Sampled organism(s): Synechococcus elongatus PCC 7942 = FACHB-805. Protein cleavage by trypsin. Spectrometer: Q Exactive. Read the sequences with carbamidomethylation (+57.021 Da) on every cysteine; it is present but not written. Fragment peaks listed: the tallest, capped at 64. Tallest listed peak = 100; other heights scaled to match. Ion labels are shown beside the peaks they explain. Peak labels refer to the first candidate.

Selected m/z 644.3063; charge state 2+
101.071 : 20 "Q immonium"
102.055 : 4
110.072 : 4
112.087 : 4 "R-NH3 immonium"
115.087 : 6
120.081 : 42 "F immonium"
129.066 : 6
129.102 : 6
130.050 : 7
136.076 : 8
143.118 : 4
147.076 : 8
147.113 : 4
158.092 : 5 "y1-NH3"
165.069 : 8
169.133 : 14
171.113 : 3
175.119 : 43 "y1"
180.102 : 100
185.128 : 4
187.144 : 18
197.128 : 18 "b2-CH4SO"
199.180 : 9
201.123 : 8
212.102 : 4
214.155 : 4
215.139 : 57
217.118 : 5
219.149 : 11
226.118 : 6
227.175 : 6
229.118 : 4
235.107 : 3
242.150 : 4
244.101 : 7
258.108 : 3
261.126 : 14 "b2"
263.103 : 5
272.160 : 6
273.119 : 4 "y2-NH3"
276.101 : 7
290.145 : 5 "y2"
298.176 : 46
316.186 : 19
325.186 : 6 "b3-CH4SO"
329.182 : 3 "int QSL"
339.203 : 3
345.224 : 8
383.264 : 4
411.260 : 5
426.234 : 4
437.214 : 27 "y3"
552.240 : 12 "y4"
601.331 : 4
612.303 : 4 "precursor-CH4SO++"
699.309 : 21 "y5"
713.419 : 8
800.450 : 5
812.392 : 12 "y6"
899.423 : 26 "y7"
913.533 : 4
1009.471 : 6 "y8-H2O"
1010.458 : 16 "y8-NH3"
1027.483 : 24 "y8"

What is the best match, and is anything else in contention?
#1 LM(+15.99)QSLFDFDR [99%]

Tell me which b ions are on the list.
b2.

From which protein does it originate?
phosphoglucomutase (alpha-D-glucose-1,6-bisphosphate-dependent) (Synpcc7942_0156, Q31RY1), residues 188 to 197.